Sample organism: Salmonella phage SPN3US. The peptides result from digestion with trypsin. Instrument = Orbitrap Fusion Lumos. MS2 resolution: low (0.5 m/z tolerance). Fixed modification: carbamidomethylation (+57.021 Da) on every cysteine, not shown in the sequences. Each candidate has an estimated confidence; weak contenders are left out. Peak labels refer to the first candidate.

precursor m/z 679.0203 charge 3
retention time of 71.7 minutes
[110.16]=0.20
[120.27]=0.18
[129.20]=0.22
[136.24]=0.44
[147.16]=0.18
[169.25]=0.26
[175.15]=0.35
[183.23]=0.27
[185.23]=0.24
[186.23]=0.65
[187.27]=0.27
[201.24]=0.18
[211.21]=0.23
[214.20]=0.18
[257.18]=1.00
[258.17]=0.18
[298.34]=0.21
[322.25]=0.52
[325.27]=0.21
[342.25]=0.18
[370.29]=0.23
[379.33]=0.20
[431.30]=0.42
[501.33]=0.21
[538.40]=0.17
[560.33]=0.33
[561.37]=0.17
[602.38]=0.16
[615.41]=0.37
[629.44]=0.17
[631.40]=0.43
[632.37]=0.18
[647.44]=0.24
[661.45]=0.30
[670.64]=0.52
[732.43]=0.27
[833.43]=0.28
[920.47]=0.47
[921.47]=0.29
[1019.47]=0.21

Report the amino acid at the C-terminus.
R = arginine.

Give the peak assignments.
b3++ at 129.20; Y immonium at 136.24; y1+ at 175.15; b2+ at 186.23; b3+ at 257.18; a4+ at 342.25; b4+ at 370.29; y4+ at 431.30; y10-H2O++ at 501.33; y5+ at 560.33; y5+ isotope at 561.37; y6+ at 631.40; y6+ isotope at 632.37; y7+ at 732.43; y8+ at 833.43; y9+ at 920.47; y9+ isotope at 921.47; y10+ at 1019.47

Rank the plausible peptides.
GQALPLSVSYVSTTAEGAQR
ID confidence: very strong